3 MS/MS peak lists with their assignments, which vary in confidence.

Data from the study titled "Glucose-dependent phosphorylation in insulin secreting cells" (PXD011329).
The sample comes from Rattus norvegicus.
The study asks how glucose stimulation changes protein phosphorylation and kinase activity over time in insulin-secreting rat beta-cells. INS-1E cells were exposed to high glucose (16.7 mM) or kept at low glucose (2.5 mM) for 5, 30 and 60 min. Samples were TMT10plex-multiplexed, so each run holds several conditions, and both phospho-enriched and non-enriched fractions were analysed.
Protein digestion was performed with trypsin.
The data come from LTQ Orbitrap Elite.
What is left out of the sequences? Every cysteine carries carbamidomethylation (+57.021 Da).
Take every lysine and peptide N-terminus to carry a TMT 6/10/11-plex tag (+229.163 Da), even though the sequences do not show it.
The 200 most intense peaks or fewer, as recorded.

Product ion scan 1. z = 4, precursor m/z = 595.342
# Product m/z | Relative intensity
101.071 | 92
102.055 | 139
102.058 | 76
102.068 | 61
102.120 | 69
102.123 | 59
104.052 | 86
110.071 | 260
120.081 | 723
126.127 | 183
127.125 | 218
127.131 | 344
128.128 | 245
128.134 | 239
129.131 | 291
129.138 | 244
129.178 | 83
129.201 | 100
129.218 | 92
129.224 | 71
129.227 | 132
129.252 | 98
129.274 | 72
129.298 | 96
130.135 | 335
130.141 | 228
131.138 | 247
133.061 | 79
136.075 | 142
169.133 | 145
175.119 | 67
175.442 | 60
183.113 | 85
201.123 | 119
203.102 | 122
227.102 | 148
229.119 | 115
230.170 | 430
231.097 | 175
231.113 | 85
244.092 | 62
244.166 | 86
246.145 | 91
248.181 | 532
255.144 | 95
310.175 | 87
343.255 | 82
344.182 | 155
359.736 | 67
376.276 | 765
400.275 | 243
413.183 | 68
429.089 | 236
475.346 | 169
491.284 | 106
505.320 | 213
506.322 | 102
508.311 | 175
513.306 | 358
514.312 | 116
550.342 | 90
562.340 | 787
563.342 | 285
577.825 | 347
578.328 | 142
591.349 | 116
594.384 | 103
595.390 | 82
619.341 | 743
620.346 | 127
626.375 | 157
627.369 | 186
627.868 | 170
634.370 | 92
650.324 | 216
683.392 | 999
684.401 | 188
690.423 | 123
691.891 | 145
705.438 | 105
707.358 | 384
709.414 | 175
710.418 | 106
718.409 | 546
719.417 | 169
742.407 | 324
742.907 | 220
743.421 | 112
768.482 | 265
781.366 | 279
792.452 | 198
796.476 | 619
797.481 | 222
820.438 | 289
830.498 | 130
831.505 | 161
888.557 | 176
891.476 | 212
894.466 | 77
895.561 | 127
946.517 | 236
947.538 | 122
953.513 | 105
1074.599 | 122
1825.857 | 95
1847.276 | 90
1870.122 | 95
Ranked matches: unknown
Neutral mass: 2377.339 Da

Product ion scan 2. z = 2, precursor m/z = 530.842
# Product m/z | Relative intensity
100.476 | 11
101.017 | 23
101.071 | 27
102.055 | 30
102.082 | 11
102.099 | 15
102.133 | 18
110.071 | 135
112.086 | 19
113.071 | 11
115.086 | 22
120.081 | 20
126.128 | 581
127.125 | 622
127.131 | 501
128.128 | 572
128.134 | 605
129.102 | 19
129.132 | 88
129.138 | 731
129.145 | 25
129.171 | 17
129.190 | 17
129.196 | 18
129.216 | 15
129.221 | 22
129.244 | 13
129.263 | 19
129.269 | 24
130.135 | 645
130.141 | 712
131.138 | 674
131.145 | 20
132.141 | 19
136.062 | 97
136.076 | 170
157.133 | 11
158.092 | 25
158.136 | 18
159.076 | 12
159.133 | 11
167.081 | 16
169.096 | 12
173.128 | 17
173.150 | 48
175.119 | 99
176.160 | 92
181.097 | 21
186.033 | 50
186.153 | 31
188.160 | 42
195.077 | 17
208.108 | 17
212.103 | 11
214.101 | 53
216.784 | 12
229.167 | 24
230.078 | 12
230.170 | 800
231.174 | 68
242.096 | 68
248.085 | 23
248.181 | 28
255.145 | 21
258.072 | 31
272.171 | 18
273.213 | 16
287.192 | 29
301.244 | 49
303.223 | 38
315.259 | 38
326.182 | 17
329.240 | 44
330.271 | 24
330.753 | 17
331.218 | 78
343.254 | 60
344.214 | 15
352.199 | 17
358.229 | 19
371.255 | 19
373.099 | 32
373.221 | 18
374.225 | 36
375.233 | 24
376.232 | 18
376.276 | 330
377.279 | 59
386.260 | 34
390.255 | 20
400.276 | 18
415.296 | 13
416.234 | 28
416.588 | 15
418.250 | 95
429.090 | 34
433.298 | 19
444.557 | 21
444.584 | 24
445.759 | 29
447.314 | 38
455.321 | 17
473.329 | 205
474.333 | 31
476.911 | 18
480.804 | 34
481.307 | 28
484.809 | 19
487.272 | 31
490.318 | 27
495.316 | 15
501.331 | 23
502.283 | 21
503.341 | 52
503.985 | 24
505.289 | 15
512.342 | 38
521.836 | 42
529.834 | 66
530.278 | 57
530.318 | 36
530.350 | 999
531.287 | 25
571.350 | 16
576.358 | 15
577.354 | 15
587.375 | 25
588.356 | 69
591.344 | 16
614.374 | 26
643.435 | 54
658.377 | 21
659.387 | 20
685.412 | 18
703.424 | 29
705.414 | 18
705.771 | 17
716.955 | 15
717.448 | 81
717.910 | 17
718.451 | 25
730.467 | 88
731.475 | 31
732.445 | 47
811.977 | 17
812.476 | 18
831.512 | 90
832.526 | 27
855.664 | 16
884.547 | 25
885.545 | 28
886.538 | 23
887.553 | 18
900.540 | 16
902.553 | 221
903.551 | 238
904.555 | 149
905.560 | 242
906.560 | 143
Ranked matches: unknown
Neutral mass: 1059.669 Da

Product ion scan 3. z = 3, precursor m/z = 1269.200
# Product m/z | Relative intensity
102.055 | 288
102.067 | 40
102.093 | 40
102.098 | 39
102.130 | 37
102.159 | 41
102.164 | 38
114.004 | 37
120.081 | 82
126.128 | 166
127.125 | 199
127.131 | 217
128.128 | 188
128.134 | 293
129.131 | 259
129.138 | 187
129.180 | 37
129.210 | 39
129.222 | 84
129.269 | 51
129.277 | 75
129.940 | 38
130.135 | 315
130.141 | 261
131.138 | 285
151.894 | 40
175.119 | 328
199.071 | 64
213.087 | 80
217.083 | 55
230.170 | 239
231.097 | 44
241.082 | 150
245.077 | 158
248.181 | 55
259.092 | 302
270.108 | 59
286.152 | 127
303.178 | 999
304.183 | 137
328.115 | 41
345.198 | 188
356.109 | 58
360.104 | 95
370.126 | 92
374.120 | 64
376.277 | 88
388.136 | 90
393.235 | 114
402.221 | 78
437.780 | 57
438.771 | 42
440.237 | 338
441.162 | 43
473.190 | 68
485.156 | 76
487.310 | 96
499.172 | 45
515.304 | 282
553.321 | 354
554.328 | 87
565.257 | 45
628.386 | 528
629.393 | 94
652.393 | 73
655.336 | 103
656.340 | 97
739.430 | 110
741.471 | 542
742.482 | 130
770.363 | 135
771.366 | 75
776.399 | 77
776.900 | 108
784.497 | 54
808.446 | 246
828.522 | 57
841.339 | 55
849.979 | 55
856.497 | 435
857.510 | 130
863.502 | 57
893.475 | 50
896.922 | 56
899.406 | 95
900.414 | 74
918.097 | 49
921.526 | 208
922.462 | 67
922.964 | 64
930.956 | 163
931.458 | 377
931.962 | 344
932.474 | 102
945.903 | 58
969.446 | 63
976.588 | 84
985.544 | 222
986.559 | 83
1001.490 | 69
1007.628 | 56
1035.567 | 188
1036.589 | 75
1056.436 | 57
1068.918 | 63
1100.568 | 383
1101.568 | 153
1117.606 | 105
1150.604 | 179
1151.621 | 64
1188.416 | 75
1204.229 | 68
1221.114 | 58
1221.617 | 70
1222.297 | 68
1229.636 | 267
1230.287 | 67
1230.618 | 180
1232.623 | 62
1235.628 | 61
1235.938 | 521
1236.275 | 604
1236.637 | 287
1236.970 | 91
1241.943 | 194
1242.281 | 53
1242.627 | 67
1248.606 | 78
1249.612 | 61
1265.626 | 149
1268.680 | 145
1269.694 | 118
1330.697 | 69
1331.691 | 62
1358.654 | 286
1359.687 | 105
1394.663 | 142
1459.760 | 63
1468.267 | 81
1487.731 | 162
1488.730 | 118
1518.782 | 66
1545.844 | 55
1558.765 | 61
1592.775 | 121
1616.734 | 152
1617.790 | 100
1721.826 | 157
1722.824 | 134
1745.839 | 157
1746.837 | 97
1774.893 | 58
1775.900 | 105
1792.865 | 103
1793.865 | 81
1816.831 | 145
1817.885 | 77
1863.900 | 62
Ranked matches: unidentified
Neutral mass: 3804.578 Da